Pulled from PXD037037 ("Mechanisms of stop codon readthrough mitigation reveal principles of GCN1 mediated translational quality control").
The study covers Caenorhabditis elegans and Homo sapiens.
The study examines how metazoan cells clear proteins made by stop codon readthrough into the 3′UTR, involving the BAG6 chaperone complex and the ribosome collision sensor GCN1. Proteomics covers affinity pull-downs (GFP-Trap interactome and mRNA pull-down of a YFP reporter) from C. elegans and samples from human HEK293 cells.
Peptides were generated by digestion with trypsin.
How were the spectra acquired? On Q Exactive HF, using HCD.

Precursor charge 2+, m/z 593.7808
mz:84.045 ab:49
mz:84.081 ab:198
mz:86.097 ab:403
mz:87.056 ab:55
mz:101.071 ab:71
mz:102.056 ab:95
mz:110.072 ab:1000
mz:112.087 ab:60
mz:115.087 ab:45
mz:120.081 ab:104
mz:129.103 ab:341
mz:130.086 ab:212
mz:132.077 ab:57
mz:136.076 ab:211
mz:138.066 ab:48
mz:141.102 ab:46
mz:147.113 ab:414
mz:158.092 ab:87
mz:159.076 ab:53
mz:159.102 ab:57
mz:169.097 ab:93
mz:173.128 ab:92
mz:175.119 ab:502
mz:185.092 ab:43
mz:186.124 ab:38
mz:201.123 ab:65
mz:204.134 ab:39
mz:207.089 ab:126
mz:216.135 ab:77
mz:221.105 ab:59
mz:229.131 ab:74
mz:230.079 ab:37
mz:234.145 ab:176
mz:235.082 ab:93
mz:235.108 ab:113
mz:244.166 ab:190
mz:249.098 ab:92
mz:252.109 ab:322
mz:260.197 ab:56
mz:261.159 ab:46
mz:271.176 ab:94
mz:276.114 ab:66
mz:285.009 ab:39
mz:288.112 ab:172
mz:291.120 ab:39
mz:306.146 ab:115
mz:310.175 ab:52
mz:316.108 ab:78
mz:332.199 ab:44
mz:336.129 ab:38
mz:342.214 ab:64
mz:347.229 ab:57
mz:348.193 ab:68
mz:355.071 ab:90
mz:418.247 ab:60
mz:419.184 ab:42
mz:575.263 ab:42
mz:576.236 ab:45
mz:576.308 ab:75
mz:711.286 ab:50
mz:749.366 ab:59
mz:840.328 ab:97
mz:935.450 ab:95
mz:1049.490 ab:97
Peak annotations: {"y1": 147.113, "y2": 234.145, "y3": 347.229, "y7": 749.366, "y8": 935.450, "y9": 1049.490, "b2": 252.109, "b6": 711.286, "b7": 840.328, "y1-H2O": 129.103, "y1-NH3": 130.086, "y2-H2O": 216.135, "b2-NH3": 235.082, "int. LS-CO": 173.128, "int. LS": 201.123, "E-H2O immonium": 84.045, "K-NH3 immonium": 84.081, "L/I immonium": 86.097, "N immonium": 87.056, "E immonium": 102.056, "H immonium": 110.072}
Match: HNWGSEELSK, high
PTMs: none
Calculated monoisotopic mass: 1185.5415 Da
Precursor error: +4.7 ppm
Bond coverage: 7 of 9
Source protein: Nascent polypeptide-associated complex subunit alpha-like UBA domain-containing protein (CELE_F13G3.10, G5ECC1)
Position in protein: 13-22
Residues the ladder does not order: G4-E6